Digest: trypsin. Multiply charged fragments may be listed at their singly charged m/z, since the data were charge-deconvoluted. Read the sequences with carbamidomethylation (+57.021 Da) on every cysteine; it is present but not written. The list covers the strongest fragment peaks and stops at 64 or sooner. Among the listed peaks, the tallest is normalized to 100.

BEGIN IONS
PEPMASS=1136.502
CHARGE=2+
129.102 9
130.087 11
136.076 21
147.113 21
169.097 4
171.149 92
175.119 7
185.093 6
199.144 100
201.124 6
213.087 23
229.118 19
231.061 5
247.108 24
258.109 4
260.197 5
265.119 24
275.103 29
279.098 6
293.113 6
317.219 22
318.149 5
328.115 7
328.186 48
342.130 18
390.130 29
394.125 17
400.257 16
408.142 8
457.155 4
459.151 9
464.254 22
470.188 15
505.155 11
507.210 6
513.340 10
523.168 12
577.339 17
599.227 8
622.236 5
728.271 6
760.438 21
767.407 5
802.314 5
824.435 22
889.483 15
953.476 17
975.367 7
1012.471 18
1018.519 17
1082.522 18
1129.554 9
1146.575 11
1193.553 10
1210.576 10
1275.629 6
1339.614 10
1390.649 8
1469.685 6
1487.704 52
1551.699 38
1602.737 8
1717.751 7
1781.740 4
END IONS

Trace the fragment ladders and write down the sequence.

The precursor's neutral mass is 2270.989 Da, given m/z 1136.502 and charge 2+.

The y series goes from the C-terminus, and its starting value is water plus a proton (19.018):
y1 147.113: +128.095 = K
y2 260.197: +113.084 = L/I
y3 317.219: +57.022 = G
y4 464.254: +147.035 = M(+15.99)
y5 577.339: +113.085 = L/I
y6 767.407: +190.068 = W(+3.99)
y7 824.435: +57.028 = G
y8 953.476: +129.041 = E
y9 1082.522: +129.046 = E
y10 1210.576: +128.054 = Q
y11 1339.614: +129.038 = E
y13 1551.699: +212.085 = possibly D + P (order not shown)
y15 1781.740: +230.041 = a gap consistent with D + D
From the last y ion to the intact peptide (MH+): 490.26 = a stretch of undetermined residues

b fragments, read from the N-terminus, starting with one proton (1.007):
b2 199.144: +198.137 = a gap consistent with V + V
b3 328.186: +129.042 = E

Across the two ladders, b 328.186 to the complement of y 1781.740: 163.08 = Y

Result: [gap 198.137]EY[gap 230.041][gap 212.085]EQEEGW(kyn)LM(ox)GLK, incomplete where a mass is shown. I and L are not distinguished.

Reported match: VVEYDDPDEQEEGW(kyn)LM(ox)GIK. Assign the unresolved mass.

- VV: calculated 198.137, observed 198.137
- DD: calculated 230.054, observed 230.041
- PD: calculated 212.080, observed 212.085
The peptide's calculated mass is 2270.989 Da.

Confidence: 90%
Annotated peaks:
| m/z | ion |
|---|---|
| 199.14 | b2 |
| 171.15 | a2 |
| 1487.70 | y13-CH4SO |
| 328.19 | b3 |
| 1551.70 | y13 |
| 275.10 | internal-EY-H2O |
| 390.13 | internal-EYD-H2O |
| 265.12 | internal-EY-CO |
| 213.09 | internal-DP |
| 317.22 | y3 |
| 464.25 | y4 |
| 824.44 | y7 |
| 147.11 | y1 |
| 136.08 | immonium Y |
| 760.44 | y7-CH4SO |
| 229.12 | internal-VE |
| 1082.52 | y9 |
| 342.13 | internal-PDE |
| 577.34 | y5 |
| 394.13 | internal-YDD |
| 953.48 | y8 |
| 1018.52 | y9-CH4SO |
| 400.26 | y4-CH4SO |
| 470.19 | internal-PDEQ |
| 889.48 | y8-CH4SO |
| 523.17 | internal-EYDD |
| 130.09 | y1-NH3 |
| 1146.58 | y10-CH4SO |
| 1193.55 | y10-NH3 |
| 513.34 | y5-CH4SO |
| 1210.58 | y10 |
| 1339.61 | y11 |
| 129.10 | y1-H2O |
| 1602.74 | y14-CH4SO |
| 599.23 | internal-PDEQE |
| 1390.65 | y12-CH4SO |
| 408.14 | internal-EYD |
| 328.12 | internal-DDP |
| 1717.75 | y15-CH4SO |
| 293.11 | internal-EY |
| 507.21 | internal-VEYD |
| 201.12 | internal-VE-CO |
| 279.10 | internal-YD |
| 728.27 | internal-PDEQEE |
| 1275.63 | y11-CH4SO |
| 185.09 | internal-DP-CO |
| 318.15 | internal-LM(ox)G |
| 767.41 | y6 |
| 231.06 | internal-DD |
| 260.20 | y2 |
| 457.16 | internal-DPDE |
| 1781.74 | y15 |
| 258.11 | internal-EQ |